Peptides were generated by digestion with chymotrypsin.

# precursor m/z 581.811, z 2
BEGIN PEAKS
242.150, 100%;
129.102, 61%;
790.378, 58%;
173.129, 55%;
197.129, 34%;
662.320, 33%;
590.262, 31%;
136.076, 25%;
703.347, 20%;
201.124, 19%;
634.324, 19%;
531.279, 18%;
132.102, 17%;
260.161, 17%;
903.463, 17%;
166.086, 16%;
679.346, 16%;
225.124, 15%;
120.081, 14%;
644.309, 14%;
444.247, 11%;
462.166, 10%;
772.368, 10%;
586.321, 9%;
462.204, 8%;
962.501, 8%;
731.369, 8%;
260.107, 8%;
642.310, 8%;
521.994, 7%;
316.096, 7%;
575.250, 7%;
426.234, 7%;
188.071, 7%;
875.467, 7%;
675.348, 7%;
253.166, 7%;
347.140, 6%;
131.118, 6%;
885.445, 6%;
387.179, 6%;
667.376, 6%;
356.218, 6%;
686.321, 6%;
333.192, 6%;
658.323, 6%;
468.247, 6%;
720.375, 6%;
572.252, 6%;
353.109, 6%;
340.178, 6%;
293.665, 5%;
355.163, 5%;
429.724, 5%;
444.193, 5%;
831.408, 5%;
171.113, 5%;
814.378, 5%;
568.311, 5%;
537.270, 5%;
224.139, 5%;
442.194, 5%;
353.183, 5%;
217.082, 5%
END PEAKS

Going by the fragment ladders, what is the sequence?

The neutral mass calculated from the precursor m/z 581.811 and charge 2+ is 1161.607 Da.

Reading from the C-terminal end, the y series starts at water plus a proton (19.018):
y1 132.102: +113.084 = L/I
y2 260.161: +128.059 = Q
y(n) 962.501: +702.340 = a gap that this step does not resolve
Interval from the last y ion to the full peptide (MH+): 200.11 = perhaps L/I + S, or T + V (order unknown)

The b ladder begins at 1.007 (a proton) and is read from the N-terminus:
b2 201.124: +200.117 = perhaps L/I + S, or T + V (order unknown)
b4 444.247: +243.123 = perhaps D + K, or R + S (order unknown)
b5 531.279: +87.032 = S
b6 662.320: +131.041 = M
b7 790.378: +128.058 = Q
b8 903.463: +113.085 = L/I
MH+ minus water minus the last b ion: 241.14 = perhaps L/I + Q (order unknown)

The steps fix (200.117 Da)(243.123 Da)SMQLQL, where a mass stands for residues that they leave open. L is written for L/I.

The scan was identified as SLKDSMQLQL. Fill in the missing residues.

200.117 = SL (calculated 200.116)
243.123 = KD (calculated 243.122)
Its calculated mass is 1161.606 Da, and the precursor gives 1161.607.

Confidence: 99%
Peak assignments: 132.102 y1 | 260.161 y2 | 962.501 y8 | 201.124 b2 | 444.247 b4 | 531.279 b5 | 662.320 b6 | 790.378 b7 | 903.463 b8 | 242.150 y2-18 | 356.218 y3-17 | 426.234 b4-18 | 644.309 b6-18 | 772.368 b7-18 | 387.179 b7-17^2 | 885.445 b8-18 | 173.129 a2 | 634.324 a6 | 875.467 a8 | 347.140 internal-SMQ | 462.166 internal-DSMQ | 462.204 internal-KDSM